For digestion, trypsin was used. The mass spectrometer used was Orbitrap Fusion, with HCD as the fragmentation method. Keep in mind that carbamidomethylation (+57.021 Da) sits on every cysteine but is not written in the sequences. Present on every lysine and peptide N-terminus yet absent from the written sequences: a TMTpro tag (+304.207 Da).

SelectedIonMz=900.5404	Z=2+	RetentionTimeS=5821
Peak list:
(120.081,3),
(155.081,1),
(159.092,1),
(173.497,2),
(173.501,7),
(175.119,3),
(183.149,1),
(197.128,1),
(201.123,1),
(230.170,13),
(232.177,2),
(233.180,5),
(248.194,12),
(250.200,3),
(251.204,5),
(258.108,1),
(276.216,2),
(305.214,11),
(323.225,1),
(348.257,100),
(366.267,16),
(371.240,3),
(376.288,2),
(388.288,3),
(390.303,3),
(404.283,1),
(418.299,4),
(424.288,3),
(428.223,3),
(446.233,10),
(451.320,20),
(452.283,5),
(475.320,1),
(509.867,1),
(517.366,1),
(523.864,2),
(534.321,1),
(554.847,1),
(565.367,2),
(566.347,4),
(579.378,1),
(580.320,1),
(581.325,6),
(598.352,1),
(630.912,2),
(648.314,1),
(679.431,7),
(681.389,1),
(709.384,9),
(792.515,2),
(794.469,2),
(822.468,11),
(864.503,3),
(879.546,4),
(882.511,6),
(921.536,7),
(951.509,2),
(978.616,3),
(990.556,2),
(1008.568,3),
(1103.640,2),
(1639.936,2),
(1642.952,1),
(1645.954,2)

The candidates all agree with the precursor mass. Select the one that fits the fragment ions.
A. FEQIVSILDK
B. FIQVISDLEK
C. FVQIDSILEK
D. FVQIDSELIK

The answer is A, FEQIVSILDK.

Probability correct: 99%
Peaks accounted for:
120.081	immonium F
305.214	cleaved tag
424.288	a1
451.320	y1
452.283	b1
566.347	y2
581.325	b2
679.431	y3
681.389	a3
709.384	b3
792.515	y4
794.469	a4
822.468	b4
879.546	y5
921.536	b5
978.616	y6
990.556	b6-H2O
1008.568	b6
1103.640	b7-H2O